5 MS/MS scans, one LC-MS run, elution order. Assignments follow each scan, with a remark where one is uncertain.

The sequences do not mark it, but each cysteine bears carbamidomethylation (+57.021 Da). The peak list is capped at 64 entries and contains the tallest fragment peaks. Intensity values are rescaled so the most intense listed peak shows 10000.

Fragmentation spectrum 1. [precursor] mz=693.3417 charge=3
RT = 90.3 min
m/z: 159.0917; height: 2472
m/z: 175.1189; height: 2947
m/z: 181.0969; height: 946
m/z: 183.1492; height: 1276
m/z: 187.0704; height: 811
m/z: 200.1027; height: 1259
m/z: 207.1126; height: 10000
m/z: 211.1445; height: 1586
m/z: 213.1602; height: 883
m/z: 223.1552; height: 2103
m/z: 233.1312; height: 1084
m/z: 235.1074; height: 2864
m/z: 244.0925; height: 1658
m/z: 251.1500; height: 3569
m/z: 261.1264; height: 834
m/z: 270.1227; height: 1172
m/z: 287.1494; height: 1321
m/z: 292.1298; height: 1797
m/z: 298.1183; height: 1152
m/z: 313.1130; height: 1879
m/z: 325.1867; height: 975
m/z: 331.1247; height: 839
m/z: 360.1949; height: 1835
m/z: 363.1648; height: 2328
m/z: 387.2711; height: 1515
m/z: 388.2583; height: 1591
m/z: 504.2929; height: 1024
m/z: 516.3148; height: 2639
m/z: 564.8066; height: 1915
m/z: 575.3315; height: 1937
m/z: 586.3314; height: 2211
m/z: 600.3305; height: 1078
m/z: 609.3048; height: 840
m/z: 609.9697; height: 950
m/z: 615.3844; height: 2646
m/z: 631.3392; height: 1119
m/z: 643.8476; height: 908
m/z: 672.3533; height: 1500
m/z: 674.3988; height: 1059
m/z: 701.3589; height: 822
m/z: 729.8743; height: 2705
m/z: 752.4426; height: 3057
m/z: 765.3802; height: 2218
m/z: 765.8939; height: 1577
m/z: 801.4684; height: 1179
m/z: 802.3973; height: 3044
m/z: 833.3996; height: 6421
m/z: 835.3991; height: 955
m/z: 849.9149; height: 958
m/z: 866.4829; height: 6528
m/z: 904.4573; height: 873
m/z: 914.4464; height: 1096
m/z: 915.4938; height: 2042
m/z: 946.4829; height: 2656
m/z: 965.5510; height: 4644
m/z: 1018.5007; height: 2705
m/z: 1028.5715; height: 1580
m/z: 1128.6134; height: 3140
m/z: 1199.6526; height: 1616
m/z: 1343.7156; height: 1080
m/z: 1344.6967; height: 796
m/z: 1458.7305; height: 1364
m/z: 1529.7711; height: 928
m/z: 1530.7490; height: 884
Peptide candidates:
  AYQWADGSAYVNHVELVR (0.99)
Calculated monoisotopic mass: 2077.0017 Da
Organism: Cupriavidus metallidurans
Order not fixed by the main ion series: A1-Y2, L16-V17
Assigned peaks:
m/z 159.09: imm(W)
m/z 175.12: y(1)+
m/z 187.07: internal AD
m/z 207.11: a(2)+
m/z 213.16: internal LV
m/z 235.11: b(2)+
m/z 244.09: internal ADG
m/z 292.13: internal YQ
m/z 331.12: internal ADGS
m/z 363.16: b(3)+
m/z 387.27: y(3)+
m/z 516.31: y(4)+
m/z 564.81: y(9)++
m/z 600.33: y(10)++
m/z 615.38: y(5)+
m/z 643.85: y(11)++
m/z 672.35: y(12)++
m/z 729.87: y(13)++
m/z 752.44: y(6)+
m/z 765.38: y(14)++
m/z 849.91: y(15)-NH3++
m/z 866.48: y(7)+
m/z 965.55: y(8)+
m/z 1128.61: y(9)+
m/z 1199.65: y(10)+
m/z 1343.72: y(12)+
m/z 1458.73: y(13)+
m/z 1529.77: y(14)+

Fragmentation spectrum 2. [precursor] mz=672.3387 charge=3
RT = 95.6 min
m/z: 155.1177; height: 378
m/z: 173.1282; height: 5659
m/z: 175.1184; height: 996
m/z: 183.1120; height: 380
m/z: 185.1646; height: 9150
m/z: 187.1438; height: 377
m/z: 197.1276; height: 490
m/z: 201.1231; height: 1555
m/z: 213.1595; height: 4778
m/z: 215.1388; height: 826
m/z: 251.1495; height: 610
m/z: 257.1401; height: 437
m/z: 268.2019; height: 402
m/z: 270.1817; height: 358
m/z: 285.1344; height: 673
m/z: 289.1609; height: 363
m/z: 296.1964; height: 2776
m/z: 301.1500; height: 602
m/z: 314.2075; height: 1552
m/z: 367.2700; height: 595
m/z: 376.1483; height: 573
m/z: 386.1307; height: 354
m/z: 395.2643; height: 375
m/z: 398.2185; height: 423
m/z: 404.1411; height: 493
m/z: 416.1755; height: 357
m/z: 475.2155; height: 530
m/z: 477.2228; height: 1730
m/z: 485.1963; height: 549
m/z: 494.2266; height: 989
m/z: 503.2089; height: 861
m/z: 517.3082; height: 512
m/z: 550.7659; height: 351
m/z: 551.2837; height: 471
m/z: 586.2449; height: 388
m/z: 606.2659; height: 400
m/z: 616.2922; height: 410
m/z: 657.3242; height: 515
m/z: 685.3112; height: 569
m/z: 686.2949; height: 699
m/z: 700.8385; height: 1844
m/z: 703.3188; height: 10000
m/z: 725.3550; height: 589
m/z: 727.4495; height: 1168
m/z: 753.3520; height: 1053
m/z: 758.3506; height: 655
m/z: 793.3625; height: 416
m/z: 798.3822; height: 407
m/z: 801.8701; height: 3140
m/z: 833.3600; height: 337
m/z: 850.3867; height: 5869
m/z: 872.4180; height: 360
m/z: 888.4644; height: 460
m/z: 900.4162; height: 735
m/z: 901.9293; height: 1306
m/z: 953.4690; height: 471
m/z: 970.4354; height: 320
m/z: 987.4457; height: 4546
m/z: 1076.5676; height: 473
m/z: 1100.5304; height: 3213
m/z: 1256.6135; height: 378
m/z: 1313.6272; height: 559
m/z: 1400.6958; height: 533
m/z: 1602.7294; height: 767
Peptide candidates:
  VLTVSDSGGVLHFPEGMNR (0.99)
Calculated monoisotopic mass: 2013.9942 Da
Organism: Cupriavidus metallidurans
Order not fixed by the main ion series: V1-L2, G9-V10, G16-M17
Assigned peaks:
m/z 173.13: internal TV-CO
m/z 175.12: y(1)+
m/z 183.11: internal TV-H2O
m/z 185.16: a(2)+
m/z 187.14: internal LT-CO
m/z 197.13: internal LT-H2O
m/z 201.12: internal TV
m/z 213.16: b(2)+
m/z 215.14: internal LT
m/z 251.15: internal LH
m/z 257.14: internal HF-CO
m/z 270.18: internal GVL
m/z 285.13: internal HF
m/z 289.16: y(2)+
m/z 296.20: b(3)-H2O+
m/z 301.15: internal SGGV
m/z 314.21: b(3)+
m/z 395.26: b(4)-H2O+
m/z 398.22: internal LHF
m/z 477.22: y(4)+
m/z 494.23: y(8)++
m/z 550.77: y(9)++
m/z 606.27: y(5)+
m/z 657.32: y(12)++
m/z 685.31: y(6)-H2O+
m/z 686.29: y(6)-NH3+
m/z 700.84: y(13)++
m/z 703.32: y(6)+
m/z 758.35: y(14)++
m/z 793.36: y(15)-NH3++
m/z 801.87: y(15)++
m/z 833.36: y(7)-NH3+
m/z 850.39: y(7)+
m/z 901.93: y(17)++
m/z 987.45: y(8)+
m/z 1100.53: y(9)+
m/z 1256.61: y(11)+
m/z 1602.73: y(15)+

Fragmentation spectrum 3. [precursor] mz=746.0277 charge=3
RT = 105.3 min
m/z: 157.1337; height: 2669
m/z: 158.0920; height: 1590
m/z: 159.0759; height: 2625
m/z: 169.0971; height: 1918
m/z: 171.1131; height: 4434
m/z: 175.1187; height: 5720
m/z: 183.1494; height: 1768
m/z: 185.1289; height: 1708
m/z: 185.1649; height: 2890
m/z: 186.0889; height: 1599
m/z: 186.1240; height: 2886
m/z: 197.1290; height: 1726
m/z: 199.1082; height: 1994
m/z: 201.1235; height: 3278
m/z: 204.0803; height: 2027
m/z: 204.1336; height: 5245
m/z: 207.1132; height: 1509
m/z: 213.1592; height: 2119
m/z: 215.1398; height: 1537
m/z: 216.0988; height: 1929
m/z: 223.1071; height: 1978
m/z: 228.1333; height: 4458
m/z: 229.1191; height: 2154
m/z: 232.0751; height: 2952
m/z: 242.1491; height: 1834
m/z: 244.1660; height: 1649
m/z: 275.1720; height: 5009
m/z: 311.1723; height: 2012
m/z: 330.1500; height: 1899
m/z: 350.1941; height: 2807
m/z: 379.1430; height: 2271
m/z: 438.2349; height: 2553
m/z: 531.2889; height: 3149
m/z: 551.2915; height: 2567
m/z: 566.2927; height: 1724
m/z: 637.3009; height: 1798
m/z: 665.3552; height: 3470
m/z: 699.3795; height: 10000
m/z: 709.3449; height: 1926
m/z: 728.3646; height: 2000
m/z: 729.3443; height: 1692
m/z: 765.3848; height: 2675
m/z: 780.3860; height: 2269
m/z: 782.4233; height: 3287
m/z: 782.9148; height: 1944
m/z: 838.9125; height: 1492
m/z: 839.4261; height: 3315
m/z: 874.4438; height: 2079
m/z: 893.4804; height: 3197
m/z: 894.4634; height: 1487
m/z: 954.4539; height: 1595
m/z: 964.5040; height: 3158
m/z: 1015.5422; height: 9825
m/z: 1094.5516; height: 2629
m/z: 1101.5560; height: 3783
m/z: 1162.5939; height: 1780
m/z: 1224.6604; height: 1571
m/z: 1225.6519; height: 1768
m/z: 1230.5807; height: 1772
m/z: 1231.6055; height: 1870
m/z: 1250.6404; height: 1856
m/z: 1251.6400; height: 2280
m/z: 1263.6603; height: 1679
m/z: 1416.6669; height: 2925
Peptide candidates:
  LGGTCAFIDAEHALDVQYAGK (0.99)
Calculated monoisotopic mass: 2235.0630 Da
Organism: Cupriavidus metallidurans
Order not fixed by the main ion series: L1-G2, D9-E11, G20-K21
Assigned peaks:
m/z 171.11: b(2)+
m/z 186.12: y(2)-H2O+
m/z 204.13: y(2)+
m/z 216.10: internal GGT
m/z 228.13: b(3)+
m/z 275.17: y(3)+
m/z 311.17: b(4)-H2O+
m/z 379.14: internal CAF
m/z 438.23: y(4)+
m/z 551.29: y(10)++
m/z 566.29: y(5)+
m/z 665.36: y(6)+
m/z 765.38: y(14)++
m/z 780.39: y(7)+
m/z 838.91: y(15)++
m/z 874.44: y(16)++
m/z 893.48: y(8)+
m/z 954.45: y(17)++
m/z 964.50: y(9)+
m/z 1101.56: y(10)+
m/z 1416.67: y(13)+

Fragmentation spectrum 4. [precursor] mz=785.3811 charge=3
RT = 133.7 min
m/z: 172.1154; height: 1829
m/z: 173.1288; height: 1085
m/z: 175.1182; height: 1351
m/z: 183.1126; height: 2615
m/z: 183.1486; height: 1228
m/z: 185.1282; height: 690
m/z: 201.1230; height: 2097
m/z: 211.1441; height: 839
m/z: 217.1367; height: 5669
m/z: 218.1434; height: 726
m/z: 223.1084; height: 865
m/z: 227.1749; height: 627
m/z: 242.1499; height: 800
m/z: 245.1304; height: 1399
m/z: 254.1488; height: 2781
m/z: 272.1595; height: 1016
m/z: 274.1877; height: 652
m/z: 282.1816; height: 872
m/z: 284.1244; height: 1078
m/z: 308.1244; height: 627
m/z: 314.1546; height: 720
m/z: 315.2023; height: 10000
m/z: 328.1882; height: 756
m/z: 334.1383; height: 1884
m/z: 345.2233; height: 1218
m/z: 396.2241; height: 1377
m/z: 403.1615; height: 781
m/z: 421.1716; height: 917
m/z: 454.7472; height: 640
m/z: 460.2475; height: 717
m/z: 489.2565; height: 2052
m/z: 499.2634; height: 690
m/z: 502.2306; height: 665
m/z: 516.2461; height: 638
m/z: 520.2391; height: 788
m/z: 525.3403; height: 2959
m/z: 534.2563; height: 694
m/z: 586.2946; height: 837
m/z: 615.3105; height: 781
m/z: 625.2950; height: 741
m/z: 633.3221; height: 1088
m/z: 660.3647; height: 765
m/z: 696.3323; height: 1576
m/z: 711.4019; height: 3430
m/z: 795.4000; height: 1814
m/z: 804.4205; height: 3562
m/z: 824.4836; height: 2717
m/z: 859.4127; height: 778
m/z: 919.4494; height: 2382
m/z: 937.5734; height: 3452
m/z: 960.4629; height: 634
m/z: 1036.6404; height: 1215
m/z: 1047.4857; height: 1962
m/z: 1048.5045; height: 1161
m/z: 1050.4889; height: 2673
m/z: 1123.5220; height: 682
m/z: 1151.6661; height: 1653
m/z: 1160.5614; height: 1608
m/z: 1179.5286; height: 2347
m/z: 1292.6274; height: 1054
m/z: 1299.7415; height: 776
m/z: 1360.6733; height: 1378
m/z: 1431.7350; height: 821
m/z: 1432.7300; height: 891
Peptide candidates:
  MLSYGANWASILSTCLSHTGGK (0.90)
Calculated monoisotopic mass: 2353.1195 Da
Organism: Cupriavidus metallidurans
Order not fixed by the main ion series: M1-L2, S3-W8, S10-I11, C15-L16, H18-K22
Assigned peaks:
m/z 217.14: a(2)+
m/z 245.13: b(2)+
m/z 314.15: b(3)-H2O+
m/z 499.26: y(5)+
m/z 586.29: y(6)+
m/z 859.41: y(8)+
m/z 960.46: y(9)+
m/z 1047.49: y(10)+
m/z 1160.56: y(11)+
m/z 1360.67: y(13)+
m/z 1431.74: y(14)+
m/z 1432.73: y(14)+ iso1
Probable co-eluting peptide: LSAFDVILGEPIPAK (2+, m/z 785.45): b(2)+ 201.12, b(3)+ 272.16, y(3)+ 315.20, y(5)+ 525.34, b(5)+ 534.26, b(6)+ 633.32, y(7)+ 711.40, y(8)+ 824.48, y(9)+ 937.57, y(10)+ 1036.64, y(11)+ 1151.67

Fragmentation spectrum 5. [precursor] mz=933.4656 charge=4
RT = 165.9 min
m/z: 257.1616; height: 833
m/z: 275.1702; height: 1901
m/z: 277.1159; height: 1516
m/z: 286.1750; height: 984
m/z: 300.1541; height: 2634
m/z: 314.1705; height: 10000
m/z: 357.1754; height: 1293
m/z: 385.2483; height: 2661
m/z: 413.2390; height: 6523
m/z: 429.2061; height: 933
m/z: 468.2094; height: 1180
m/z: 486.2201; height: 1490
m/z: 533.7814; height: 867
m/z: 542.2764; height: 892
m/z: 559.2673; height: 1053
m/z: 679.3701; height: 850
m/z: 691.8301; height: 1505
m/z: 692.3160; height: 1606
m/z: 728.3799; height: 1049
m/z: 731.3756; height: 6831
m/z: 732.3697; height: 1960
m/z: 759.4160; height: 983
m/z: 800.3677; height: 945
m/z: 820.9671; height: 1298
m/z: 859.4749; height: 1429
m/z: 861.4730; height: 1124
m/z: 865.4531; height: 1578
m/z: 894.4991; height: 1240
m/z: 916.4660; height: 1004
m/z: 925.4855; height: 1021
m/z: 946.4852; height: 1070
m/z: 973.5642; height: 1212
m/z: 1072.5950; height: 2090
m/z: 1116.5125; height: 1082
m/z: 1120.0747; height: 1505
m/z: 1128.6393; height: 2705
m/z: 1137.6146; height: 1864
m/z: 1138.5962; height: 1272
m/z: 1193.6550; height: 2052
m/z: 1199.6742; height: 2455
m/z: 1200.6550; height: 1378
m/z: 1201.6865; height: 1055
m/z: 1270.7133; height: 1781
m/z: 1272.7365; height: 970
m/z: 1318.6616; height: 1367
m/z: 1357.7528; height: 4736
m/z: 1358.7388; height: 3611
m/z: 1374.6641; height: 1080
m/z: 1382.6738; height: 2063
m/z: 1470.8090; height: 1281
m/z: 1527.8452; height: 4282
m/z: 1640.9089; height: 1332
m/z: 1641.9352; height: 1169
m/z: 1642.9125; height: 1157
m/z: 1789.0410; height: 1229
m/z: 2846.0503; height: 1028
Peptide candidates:
  KLDWNTGSVDLFEINEAFAVVPMAAM(+15.99)HDLDIPR (0.45)
  KLDWNTGSVDLFEINEAFAVVPM(+15.99)AAMHDLDIPR (0.15)
Localization is not certain.
Assigned peaks, taking the likeliest candidate:
m/z 385.25: y(3)+
m/z 429.21: y(11)+++
m/z 542.28: y(9)++
m/z 691.83: y(12)++
m/z 728.38: y(6)+
m/z 732.37: y(13)-H2O++
m/z 865.45: y(7)+
m/z 1116.51: b(10)+
m/z 1318.66: y(12)-CH4SO+
m/z 1382.67: y(12)+
Probable co-eluting peptide: LAEVIEGADIFLGLSAAGVLKPEMVQK (3+, m/z 933.52): y(2)+ 275.17, b(3)+ 314.17, b(4)+ 413.24, y(6)+ 731.38, y(7)+ 859.47, y(10)+ 1128.64, y(11)+ 1199.67, y(12)+ 1270.71, y(13)+ 1357.75, y(15)+ 1527.85

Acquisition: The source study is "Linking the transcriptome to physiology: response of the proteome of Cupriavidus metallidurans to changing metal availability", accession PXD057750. Species sampled: Cupriavidus metallidurans CH34. Sample details: medium: Tris-buffered mineral salt medium with sodium gluconate. For digestion, trypsin was used. Instrument = Orbitrap Exploris 480; fragmentation = HCD.